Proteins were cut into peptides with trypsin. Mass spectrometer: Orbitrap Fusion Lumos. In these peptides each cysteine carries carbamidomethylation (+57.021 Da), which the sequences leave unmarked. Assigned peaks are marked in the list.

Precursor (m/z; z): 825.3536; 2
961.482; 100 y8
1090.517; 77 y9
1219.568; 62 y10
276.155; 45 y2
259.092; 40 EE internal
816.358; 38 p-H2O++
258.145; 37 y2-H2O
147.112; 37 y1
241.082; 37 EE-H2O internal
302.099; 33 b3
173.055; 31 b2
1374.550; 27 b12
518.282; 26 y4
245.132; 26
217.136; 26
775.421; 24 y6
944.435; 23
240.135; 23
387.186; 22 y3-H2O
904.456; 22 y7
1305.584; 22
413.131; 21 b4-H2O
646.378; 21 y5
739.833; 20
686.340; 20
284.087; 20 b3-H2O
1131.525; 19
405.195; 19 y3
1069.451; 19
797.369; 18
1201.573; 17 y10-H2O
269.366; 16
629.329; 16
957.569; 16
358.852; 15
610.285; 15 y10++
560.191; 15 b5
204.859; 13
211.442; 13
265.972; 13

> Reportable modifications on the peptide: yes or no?
No reportable modification.

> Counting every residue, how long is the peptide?
Residue count: 14.

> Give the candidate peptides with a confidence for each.
  GDEEEEGEEKLEEK (firm, 99%)

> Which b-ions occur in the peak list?
b2, b3, b5 and b12.

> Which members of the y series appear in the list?
y1, y2, y3, y4, y5, y6, y7, y8, y9 and y10.